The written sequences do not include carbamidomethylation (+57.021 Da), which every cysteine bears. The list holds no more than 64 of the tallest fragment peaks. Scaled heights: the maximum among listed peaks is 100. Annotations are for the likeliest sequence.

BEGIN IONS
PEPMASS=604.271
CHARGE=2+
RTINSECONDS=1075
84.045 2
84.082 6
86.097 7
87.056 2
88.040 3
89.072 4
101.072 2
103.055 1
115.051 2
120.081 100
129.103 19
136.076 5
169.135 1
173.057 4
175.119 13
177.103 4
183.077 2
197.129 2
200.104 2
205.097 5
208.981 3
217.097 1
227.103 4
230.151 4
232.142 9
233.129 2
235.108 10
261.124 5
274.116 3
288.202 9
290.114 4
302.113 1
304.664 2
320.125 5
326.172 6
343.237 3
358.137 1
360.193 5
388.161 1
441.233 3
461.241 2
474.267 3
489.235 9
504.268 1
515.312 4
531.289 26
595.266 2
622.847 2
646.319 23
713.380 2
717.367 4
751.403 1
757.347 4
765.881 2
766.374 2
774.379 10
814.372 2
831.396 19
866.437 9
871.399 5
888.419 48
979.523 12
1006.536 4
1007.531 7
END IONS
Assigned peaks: 175.119 y1, 288.202 y2, 474.267 y4, 531.289 y5, 646.319 y6, 774.379 y7, 831.396 y8, 888.419 y9, 173.057 b2, 320.125 b3, 757.347 y7-NH3, 814.372 y8-NH3, 871.399 y9-NH3, 302.113 b3-H2O, 88.040 a1, 595.266 parent-H2O 2+, 87.056 internal GG-CO, 115.051 internal GG, 177.103 internal GF-CO, 205.097 internal GF, 358.137 internal GGQD, 84.045 imm E-H2O, 86.097 imm L/I, 101.072 imm Q, 120.081 imm F
Top candidate: DGFGGQDGGELR [very strong]
Modified residues: none
Molecular formula: C49H74N16O20
Calculated monoisotopic mass: 1206.5265 Da
Intensity explained: 64%
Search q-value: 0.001
Source protein: Prolyl hydroxylase EGLN2 (EGLN2, Q96KS0)
Taxon: Homo sapiens
Order not fixed by the main ion series: D1-G2, G9-E10

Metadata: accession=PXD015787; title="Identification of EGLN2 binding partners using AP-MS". Sample organism: Homo sapiens. The study seeks substrates of the prolyl hydroxylase EglN2 in triple negative breast cancer by trapping enzyme-substrate complexes with DMOG (plus hypoxia) treatment. GST-control or GST-EglN2 pull-downs from HIF-1α-depleted breast cancer cells, under normoxia or hypoxia + DMOG, were analysed by LC-MS/MS to find binding partners. Conditions of this sample: material: cell lysate GST pull-down; extract: GST affinity purification, tryptic peptides. Protease for the digest: trypsin. These are HCD spectra acquired on Q Exactive.